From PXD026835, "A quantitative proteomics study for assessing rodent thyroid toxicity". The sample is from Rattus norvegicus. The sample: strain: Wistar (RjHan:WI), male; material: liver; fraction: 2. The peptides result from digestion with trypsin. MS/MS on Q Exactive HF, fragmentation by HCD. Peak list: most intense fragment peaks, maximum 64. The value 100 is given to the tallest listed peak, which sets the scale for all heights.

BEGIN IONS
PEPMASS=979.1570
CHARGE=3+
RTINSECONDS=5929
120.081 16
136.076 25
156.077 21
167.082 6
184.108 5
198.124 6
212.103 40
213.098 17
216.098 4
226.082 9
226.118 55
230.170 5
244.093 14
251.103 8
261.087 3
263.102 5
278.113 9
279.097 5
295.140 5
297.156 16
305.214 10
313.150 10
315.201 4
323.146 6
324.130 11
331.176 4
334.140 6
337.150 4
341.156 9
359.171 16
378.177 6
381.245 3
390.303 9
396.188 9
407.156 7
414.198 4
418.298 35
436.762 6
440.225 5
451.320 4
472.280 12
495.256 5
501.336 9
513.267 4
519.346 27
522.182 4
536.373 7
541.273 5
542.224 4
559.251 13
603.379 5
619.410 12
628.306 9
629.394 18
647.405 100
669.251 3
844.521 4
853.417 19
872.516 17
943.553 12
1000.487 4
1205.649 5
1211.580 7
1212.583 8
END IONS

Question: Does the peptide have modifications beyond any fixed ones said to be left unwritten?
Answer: Yes. Modification list: a TMTpro tag on the N-terminus.

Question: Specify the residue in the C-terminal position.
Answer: It is histidine (H).

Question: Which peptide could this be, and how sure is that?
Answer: (tmtpro)-LTQPQAFDYNEIPNFPQSTVQGH - almost certain

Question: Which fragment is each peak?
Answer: 120.08 (imm F); 136.08 (imm Y); 156.08 (y1); 198.12 (int. QP-CO); 212.10 (y4-NH3^2+); 213.10 (y2); 216.10 (int. QS); 226.08 (int. NE-H2O); 226.12 (int. QP); 244.09 (int. NE); 251.10 (int. DY-CO); 263.10 (int. FD); 278.11 (int. YN); 279.10 (int. DY); 295.14 (int. PQS-H2O); 297.16 (int. PQA); 305.21 (tag ion); 313.15 (int. PQS); 323.15 (y3-H2O); 324.13 (y3-NH3); 334.14 (int. AFD); 341.16 (y3); 359.17 (int. PNF); 390.30 (a1); 407.16 (int. YNE); 414.20 (int. PQST); 418.30 (b1); 440.23 (y4); 501.34 (b2-H2O); 513.27 (int. PQSTV); 519.35 (b2); 522.18 (int. DYNE); 541.27 (y5); 559.25 (int. PQAFD); 619.41 (a3); 628.31 (y6); 629.39 (b3-H2O); 647.41 (b3); 844.52 (a5); 853.42 (y8); 872.52 (b5); 943.55 (b6); 1000.49 (y9); 1205.65 (b8); 1211.58 (y11); 1212.58 (y11 M+1)

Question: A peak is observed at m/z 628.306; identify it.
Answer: You are looking at y6 at m/z 628.306, which corresponds to the last 6 residues (STVQGH), charge 1+.

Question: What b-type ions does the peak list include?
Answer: b1, b2, b3, b5, b6 and b8.

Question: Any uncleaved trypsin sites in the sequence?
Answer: None.